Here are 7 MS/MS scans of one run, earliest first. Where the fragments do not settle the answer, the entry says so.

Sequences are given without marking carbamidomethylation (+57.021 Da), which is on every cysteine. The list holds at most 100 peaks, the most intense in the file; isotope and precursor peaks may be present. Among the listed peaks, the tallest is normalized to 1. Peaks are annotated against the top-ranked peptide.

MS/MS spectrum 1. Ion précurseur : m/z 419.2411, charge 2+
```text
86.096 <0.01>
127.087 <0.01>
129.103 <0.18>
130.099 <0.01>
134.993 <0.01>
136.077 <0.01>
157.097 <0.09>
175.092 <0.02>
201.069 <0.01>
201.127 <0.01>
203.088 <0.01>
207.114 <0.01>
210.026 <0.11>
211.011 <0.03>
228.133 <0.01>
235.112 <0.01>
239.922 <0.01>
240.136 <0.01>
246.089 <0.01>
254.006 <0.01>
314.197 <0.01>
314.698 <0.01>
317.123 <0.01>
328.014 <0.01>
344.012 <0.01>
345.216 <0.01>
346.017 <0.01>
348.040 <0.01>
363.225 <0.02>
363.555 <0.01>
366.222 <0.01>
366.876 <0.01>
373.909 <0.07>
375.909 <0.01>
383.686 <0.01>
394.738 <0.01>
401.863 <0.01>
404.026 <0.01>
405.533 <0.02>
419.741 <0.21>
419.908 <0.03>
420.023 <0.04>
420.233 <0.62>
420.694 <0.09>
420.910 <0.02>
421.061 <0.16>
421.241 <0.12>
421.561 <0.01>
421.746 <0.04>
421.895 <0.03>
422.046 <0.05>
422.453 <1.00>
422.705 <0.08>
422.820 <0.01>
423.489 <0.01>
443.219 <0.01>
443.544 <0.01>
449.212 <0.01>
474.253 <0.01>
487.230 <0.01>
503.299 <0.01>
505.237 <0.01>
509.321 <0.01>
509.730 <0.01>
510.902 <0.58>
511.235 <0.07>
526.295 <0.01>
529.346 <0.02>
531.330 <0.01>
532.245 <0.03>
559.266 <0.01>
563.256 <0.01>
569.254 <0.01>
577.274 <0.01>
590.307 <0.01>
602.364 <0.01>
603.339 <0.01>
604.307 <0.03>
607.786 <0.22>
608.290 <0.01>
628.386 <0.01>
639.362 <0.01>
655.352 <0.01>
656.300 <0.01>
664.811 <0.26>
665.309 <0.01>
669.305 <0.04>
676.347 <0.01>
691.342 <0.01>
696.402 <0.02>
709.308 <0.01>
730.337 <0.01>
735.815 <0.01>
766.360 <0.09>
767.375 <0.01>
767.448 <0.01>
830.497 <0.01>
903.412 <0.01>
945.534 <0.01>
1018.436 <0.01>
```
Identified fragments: none
Candidate peptides: not identified

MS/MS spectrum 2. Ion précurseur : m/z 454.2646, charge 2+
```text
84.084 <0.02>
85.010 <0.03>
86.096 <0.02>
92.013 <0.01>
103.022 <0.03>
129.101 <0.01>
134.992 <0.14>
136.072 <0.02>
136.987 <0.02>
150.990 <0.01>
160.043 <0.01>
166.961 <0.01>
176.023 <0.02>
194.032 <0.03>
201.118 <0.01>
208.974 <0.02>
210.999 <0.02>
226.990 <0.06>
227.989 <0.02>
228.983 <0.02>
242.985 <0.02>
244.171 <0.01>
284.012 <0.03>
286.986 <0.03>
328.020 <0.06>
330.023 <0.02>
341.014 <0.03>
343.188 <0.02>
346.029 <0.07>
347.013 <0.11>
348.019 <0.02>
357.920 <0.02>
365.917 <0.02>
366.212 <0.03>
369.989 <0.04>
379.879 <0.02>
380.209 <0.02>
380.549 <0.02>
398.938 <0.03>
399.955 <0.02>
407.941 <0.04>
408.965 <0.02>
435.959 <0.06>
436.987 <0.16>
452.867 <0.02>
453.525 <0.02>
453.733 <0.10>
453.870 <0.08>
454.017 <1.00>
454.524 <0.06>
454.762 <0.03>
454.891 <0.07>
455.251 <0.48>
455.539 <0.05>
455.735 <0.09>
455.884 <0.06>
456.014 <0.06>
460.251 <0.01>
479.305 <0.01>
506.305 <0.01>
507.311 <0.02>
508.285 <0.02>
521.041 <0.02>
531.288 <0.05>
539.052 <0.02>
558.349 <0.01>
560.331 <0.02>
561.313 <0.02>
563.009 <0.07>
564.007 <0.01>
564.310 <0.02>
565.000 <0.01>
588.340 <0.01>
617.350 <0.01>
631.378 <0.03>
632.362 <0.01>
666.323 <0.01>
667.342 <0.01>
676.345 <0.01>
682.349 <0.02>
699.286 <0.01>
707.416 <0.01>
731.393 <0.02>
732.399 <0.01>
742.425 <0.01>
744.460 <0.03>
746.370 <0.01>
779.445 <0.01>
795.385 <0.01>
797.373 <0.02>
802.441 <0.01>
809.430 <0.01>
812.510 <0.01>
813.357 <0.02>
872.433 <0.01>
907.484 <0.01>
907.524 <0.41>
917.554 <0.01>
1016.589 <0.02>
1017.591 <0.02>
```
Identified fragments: none
Candidate peptides: unknown

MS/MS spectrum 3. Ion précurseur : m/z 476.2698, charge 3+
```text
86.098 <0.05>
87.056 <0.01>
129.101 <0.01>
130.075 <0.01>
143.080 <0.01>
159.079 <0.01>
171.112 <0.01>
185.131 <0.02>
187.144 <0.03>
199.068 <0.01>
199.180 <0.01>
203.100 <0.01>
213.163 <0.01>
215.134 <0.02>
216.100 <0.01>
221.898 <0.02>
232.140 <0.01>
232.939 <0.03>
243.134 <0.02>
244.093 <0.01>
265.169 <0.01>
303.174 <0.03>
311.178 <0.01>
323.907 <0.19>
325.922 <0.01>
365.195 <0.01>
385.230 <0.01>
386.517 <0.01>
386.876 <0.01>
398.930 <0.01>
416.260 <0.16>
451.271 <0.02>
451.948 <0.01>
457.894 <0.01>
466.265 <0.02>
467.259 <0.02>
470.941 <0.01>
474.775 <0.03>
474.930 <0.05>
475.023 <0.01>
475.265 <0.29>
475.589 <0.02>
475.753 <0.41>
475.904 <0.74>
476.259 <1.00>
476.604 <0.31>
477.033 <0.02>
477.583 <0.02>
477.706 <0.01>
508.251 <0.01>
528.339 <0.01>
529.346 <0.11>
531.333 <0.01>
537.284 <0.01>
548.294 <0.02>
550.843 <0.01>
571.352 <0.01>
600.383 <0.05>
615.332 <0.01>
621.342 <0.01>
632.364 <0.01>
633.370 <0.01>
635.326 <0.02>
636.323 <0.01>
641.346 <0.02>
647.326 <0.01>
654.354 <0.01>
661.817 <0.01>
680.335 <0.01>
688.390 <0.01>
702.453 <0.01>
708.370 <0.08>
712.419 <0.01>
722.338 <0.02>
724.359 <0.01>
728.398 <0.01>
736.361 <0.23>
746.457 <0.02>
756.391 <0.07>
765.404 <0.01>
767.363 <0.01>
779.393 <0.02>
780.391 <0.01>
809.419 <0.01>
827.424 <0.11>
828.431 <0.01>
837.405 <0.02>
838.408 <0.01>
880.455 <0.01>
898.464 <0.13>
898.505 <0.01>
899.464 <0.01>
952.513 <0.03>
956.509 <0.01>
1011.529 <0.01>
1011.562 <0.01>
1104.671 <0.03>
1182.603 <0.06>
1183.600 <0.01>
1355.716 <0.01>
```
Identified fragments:
- y4, 416.260
- b10, 898.464
- b9, 827.424
- y5, 529.346
- b8, 756.391
- y6, 600.383
- immonium L/I, 86.098
- y3, 303.174
- b11, 1011.562
- a8, 728.398
- b9 isotope, 828.431
- b10-H2O, 880.455
- b2, 143.080
- b9-H2O, 809.419
- b10 isotope, 899.464
- y2, 232.140
Candidate peptides:
1) AAEKVAADAALIARG | highly likely

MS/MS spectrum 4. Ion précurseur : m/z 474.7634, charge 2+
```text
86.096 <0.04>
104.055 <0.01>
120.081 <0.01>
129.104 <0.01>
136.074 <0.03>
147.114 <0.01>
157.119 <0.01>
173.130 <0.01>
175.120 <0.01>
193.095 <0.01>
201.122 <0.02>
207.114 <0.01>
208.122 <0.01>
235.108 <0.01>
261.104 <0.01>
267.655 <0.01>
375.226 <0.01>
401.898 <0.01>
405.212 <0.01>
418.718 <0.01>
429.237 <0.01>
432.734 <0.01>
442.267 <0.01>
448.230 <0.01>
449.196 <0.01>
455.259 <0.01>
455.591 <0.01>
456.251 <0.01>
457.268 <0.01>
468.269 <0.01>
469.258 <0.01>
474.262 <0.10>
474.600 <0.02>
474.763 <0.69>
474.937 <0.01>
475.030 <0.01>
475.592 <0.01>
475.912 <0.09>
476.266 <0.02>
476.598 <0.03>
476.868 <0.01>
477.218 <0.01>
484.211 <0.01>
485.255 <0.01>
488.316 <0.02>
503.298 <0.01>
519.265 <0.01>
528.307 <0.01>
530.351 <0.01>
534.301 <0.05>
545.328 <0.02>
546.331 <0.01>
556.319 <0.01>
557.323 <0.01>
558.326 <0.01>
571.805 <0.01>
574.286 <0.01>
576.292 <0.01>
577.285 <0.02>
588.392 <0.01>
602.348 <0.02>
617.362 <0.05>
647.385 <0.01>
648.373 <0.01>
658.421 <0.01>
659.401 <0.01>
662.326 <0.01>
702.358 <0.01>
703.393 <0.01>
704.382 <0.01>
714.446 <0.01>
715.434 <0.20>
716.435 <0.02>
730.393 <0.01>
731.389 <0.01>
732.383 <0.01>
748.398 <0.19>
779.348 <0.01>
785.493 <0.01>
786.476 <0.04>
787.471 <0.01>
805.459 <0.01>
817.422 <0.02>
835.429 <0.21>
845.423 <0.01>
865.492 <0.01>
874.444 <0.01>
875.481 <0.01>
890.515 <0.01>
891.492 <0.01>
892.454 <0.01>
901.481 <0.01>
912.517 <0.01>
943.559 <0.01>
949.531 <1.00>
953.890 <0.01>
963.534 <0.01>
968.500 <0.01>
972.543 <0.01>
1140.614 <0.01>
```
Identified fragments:
- precursor 2+, 474.763
- y7, 835.429
- y6, 748.398
- y5, 617.362
- immonium L/I, 86.096
- b2, 201.122
- y7-H2O, 817.422
- y4, 488.316
- b5, 574.286
- y6-H2O, 730.393
- y1, 175.120
Candidate peptides:
1) ISMELSLR | highly likely

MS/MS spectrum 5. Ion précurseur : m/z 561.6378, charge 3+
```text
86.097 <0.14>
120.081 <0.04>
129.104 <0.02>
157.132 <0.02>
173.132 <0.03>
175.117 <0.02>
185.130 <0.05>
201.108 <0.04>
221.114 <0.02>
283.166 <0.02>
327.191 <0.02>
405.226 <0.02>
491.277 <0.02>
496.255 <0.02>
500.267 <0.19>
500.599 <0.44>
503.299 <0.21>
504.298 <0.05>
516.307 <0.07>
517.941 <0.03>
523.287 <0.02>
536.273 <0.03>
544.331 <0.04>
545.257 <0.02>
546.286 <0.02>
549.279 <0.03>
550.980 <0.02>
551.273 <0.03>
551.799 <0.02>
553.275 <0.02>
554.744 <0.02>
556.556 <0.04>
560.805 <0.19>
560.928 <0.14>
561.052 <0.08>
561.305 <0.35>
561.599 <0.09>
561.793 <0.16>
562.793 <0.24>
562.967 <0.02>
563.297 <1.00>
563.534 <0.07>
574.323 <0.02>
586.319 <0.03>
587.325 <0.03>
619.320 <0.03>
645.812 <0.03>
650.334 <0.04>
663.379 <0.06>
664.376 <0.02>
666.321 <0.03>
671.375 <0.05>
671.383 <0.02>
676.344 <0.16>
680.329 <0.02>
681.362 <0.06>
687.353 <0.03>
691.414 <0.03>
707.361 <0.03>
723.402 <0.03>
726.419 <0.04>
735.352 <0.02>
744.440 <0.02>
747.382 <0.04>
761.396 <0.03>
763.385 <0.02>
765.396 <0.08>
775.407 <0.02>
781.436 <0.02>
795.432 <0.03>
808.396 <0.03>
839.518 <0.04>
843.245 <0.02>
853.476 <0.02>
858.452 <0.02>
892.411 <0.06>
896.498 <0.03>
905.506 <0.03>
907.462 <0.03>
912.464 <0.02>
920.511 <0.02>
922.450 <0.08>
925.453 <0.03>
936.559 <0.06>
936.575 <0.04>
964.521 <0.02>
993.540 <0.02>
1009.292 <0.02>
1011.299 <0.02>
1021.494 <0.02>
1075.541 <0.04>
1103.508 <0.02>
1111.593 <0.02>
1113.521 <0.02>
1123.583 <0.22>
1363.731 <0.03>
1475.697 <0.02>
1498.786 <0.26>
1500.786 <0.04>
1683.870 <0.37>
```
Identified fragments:
- y13, 1498.786
- y13 3+, 500.267
- immonium L/I, 86.097
- y6, 765.396
- b2, 185.130
- immonium F, 120.081
- y8, 1075.541
- y6-H2O, 747.382
- y1-H2O, 129.104
- a2, 157.132
- y7, 912.464
Candidate peptides:
1) LAPGGVLYFSNNFRK | less likely

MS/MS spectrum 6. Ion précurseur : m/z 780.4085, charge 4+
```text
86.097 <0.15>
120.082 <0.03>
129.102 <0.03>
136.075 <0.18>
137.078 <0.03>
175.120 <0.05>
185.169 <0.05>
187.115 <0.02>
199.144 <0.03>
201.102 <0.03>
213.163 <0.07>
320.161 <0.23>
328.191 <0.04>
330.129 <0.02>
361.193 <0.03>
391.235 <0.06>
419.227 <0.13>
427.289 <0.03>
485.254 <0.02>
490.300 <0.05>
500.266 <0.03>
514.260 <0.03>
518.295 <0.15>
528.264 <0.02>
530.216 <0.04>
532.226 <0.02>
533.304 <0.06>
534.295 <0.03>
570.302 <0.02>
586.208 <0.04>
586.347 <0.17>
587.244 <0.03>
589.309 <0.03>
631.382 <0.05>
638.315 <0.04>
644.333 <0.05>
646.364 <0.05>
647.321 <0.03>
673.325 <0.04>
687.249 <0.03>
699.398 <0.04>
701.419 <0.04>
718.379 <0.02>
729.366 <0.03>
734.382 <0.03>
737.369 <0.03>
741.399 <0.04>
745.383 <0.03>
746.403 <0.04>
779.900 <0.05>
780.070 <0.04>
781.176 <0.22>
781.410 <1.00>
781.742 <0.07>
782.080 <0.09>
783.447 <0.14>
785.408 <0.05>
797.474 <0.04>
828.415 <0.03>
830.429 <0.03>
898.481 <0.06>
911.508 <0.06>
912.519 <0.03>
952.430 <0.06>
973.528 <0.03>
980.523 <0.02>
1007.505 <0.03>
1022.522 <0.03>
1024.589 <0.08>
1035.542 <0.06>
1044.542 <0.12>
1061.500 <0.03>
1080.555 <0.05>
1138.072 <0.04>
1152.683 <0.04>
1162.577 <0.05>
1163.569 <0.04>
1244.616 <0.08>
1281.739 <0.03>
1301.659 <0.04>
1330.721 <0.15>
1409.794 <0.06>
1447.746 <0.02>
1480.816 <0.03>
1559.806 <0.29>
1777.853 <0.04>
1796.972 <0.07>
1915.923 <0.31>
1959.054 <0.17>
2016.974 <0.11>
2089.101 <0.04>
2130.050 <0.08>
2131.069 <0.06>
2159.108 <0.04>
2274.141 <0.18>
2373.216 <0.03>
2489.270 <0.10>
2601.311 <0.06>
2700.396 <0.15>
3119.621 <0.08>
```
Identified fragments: none
Candidate peptides: no peptide assigned
Seems to contain ions of: LVITPNDGSDPYEELIPKWR, charge 3, m/z 781.41; its peaks: y1 175.120, b4 427.289, y4 586.347, y10 1330.721, y16 1915.923, y17 2016.974, y18 2130.050

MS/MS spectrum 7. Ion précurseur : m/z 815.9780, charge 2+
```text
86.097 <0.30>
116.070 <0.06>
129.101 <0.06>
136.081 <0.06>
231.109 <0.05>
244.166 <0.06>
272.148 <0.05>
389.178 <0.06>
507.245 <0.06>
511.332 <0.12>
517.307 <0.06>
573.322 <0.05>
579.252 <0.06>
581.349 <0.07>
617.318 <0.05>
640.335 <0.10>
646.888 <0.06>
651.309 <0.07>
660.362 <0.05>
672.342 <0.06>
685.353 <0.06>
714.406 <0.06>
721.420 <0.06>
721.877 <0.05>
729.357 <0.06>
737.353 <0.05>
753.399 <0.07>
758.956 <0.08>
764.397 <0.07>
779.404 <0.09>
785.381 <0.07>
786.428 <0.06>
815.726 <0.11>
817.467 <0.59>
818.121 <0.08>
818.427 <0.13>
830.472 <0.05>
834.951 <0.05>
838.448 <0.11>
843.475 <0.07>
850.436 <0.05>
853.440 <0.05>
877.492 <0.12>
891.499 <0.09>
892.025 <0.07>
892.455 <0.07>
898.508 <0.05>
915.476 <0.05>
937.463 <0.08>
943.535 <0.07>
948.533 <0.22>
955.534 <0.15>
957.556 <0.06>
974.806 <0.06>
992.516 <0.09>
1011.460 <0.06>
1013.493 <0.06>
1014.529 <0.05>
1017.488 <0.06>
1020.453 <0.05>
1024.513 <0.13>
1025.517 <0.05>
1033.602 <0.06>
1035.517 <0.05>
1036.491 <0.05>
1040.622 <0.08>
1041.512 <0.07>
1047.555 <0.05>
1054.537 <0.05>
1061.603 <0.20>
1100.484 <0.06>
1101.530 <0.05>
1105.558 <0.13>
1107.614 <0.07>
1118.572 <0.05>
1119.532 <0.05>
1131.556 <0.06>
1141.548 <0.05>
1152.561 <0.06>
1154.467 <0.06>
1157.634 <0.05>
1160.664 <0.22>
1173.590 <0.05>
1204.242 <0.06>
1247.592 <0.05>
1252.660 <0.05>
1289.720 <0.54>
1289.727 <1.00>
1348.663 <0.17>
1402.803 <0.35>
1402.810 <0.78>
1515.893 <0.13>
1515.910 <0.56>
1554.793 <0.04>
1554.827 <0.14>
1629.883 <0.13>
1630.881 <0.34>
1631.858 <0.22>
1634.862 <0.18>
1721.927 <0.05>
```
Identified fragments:
- b12, 1289.720
- b13, 1402.803
- immonium L/I, 86.097
- b11, 1160.664
- b9, 948.533
- b10, 1061.603
- b14, 1515.893
- b5, 511.332
- y1, 116.070
Candidate peptides:
1) AIIGRPPENIVEILP | highly likely

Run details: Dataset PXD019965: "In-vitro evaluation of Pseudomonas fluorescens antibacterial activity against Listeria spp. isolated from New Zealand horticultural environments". The origin of the sample is Pseudomonas fluorescens. Proteolysis was carried out with trypsin. Mass spectrometer: TripleTOF 6600.